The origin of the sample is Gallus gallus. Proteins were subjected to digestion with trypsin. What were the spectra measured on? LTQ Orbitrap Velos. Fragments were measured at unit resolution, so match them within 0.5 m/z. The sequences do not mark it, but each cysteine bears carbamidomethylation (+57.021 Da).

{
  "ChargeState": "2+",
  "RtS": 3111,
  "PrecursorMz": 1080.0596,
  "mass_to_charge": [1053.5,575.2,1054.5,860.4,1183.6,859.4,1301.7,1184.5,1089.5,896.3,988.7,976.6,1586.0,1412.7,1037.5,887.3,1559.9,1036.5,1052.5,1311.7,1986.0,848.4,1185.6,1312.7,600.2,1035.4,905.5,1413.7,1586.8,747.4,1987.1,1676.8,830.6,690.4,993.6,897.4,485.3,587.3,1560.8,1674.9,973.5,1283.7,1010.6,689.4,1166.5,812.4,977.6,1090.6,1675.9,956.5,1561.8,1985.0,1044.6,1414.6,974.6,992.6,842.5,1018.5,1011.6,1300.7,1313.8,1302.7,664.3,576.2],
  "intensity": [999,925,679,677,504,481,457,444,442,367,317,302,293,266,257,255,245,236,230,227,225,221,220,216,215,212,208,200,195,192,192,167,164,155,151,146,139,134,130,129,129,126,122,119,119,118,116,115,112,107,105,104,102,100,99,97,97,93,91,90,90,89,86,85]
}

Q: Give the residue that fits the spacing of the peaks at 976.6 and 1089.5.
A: A gap of 112.9 fits leucine or isoleucine (L/I), residue mass 113.1.

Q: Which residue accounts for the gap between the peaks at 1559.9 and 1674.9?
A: Gap of 115.0 observed, consistent with residue mass 115.0 for aspartate (D).

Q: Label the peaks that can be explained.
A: b5 485.3, y5 575.2, y5+i 576.2, b6 600.2, y6 689.4, b7 747.4, b8 848.4, y8 859.4, y9-NH3 956.5, y9 973.5, y9+i 974.6, b9 976.6, b9+i 977.6, y19²⁺ 1044.6, y10-H2O 1052.5, y10-NH3 1053.5, y10-NH3+i 1054.5, b10 1089.5, b10+i 1090.6, y11 1183.6, y11+i 1184.5, b12-NH3 1283.7, b12 1300.7, y12 1311.7, y12+i 1312.7, y13 1412.7, y13+i 1413.7, y14 1559.9, y14+i 1560.8, y15 1674.9, y15+i 1675.9, b19 1985.0

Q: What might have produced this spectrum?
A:
* ALGKDDFTKIPNGLNGVEDR (secure)

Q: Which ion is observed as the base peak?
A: Peak m/z 1053.5 -> y10-NH3: the last 10 residues (PNGLNGVEDR), charge 1+ after loss of ammonia.

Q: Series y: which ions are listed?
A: y5, y6, y8, y9, y11, y12, y13, y14, y15 and y19.

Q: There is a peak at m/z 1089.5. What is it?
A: m/z 1089.5, ion b10, the first 10 residues (ALGKDDFTKI), charge 1+.

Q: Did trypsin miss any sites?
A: The missed-cleavage count is 2, with no cut after K4 and K9.